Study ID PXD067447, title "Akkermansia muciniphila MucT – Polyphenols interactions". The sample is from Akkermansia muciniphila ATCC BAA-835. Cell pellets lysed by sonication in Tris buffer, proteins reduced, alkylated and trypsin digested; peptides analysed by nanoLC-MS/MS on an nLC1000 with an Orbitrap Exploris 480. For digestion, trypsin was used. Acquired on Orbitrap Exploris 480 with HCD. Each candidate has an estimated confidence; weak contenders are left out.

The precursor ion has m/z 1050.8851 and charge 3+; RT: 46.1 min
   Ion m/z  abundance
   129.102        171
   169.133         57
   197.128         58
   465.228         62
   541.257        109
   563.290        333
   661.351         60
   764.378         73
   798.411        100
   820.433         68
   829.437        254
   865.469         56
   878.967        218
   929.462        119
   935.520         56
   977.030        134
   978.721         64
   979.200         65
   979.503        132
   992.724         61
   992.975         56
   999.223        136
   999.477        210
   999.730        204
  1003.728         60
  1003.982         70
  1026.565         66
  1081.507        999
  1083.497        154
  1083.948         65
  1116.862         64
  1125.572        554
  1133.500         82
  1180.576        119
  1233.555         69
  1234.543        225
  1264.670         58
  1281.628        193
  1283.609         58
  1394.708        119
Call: LKADAESKLGETITEAVITVPAYFNDAQR
Conf.: 0.60
Other possibilities: -
Explained peaks: 169.13 [internal VP-CO], 197.13 [internal VP], 541.26 [y9++], 563.29 [b11-NH3++], 820.43 [b16-H2O++], 829.44 [b16++], 878.97 [b17++], 935.52 [b18++], 977.03 [b19-H2O++], 1026.57 [b20-H2O++], 1081.51 [y9+], 1125.57 [b11-NH3+], 1180.58 [y10+], 1281.63 [y11+], 1394.71 [y12+]